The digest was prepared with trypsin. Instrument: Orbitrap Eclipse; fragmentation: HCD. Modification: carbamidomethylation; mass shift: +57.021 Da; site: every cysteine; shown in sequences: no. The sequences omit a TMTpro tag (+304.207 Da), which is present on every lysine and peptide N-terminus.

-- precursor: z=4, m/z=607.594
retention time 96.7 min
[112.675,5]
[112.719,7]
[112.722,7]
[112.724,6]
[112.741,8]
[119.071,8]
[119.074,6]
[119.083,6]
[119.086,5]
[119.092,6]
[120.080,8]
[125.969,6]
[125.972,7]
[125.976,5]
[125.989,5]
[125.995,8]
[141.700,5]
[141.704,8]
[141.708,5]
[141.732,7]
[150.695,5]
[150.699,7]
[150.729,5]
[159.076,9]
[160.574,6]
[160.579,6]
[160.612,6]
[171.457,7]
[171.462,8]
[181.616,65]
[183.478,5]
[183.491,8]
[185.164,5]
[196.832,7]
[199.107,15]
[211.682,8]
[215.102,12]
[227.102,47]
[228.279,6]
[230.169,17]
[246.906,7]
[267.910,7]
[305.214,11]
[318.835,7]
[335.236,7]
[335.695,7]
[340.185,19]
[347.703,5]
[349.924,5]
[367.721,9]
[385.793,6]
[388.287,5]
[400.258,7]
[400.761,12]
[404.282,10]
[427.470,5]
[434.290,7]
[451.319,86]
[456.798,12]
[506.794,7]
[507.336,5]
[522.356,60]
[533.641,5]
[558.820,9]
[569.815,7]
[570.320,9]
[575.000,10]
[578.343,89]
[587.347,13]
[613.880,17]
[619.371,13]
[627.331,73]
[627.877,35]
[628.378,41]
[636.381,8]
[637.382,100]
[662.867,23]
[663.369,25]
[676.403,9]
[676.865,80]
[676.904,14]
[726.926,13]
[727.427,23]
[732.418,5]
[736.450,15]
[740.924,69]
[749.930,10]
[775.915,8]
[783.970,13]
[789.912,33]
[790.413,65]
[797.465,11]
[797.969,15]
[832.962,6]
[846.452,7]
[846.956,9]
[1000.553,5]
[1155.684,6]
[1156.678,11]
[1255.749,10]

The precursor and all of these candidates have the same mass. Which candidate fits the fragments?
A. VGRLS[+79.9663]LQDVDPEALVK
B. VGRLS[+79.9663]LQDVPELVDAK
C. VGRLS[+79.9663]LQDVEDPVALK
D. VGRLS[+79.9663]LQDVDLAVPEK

VGRLS[+79.9663]LQDVPELVDAK, candidate B. How many b and y ions does each candidate match? 5 for A, 10 for B, 5 for C and 5 for D.

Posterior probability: 99%
Ions assigned: 199.107 int(PE-CO) | 215.102 int(DV) | 227.102 int(PE) | 305.214 intact tag | 340.185 int(PEL) | 400.258 b5-H3PO4++ | 404.282 b1+ | 434.290 y1-NH3+ | 451.319 y1+ | 456.798 b6-H3PO4++ | 522.356 y2+ | 569.815 b7++ | 570.320 b7++ M+1 | 578.343 b8-H3PO4++ | 619.371 y3-H2O+ | 627.331 b8++ | 627.877 b9-H3PO4++ | 628.378 b9-H3PO4++ M+1 | 637.382 y3+ | 676.403 b10-H3PO4++ | 676.865 b9++ | 676.904 b10-H3PO4++ M+1 | 736.450 y4+ | 740.924 b11-H3PO4++ | 789.912 b11++ | 797.465 b12-H3PO4++ | 797.969 b12-H3PO4++ M+1 | 846.452 b12++ | 846.956 b12++ M+1 | 1155.684 b8-H3PO4+ | 1156.678 y8-H2O+